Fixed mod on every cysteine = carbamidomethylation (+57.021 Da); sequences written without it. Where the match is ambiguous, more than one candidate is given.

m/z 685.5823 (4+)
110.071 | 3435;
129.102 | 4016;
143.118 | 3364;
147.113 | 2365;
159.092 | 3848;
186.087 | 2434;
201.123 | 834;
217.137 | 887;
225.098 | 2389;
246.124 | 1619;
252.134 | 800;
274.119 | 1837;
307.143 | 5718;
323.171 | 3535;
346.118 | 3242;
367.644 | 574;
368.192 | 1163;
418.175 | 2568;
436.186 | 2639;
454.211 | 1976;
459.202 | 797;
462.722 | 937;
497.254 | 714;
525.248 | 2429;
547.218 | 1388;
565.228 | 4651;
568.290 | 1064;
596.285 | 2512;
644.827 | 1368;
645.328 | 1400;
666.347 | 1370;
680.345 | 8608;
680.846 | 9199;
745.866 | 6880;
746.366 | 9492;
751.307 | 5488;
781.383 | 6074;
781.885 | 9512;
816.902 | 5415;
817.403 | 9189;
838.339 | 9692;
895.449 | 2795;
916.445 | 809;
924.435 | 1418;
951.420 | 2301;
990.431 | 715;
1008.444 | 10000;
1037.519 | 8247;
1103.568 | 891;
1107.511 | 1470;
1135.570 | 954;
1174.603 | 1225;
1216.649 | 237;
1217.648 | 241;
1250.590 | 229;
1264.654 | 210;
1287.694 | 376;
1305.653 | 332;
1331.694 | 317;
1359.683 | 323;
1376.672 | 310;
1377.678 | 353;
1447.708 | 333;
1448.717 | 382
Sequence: GQCIKEAHLPPGAMAAVGLSWEECK
Match confidence: very high, 99%
Mods: only the fixed ones
Elemental formula: C118H187N33O36S3
Calculated mass: 2738.2979 Da
Mass error: +0.8 ppm
Explained intensity: 86%
Cleavages seen: 18 of 24
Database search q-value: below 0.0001
Taxon: Homo sapiens
Residues whose order the peaks leave open: G1-Q2, K5-H8, P10-G12
Annotated peaks: 147.113 y1 | 307.143 y2 | 436.186 y3 | 565.228 y4 | 751.307 y5 | 838.339 y6 | 951.420 y7 | 1008.444 y8 | 1107.511 y9 | 186.087 b2 | 346.118 b3 | 459.202 b4 | 924.435 b8 | 462.722 b8(2+) | 1037.519 b9 | 644.827 b12(2+) | 1359.683 b13 | 680.345 b13(2+) | 745.866 b14(2+) | 781.383 b15(2+) | 816.902 b16(2+) | 129.102 y1-H2O | 418.175 y3-H2O | 547.218 y4-H2O | 367.644 y5-NH3(2+) | 990.431 y8-H2O | 454.211 b8-NH3(2+) | 1331.694 a13 | 201.123 LS internal | 252.134 PPG internal | 274.119 CI internal | 323.171 PPGA internal | 525.248 PPGAMA internal | 110.071 imm. H | 159.092 imm. W | 645.328 b12(2+) isotope | 680.846 b13(2+) isotope | 746.366 b14(2+) isotope | 781.885 b15(2+) isotope | 817.403 b16(2+) isotope

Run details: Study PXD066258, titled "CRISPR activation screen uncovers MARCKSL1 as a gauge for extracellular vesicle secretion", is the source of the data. Biological source: Homo sapiens. The sample was digested using trypsin. Spectra were acquired by HCD fragmentation.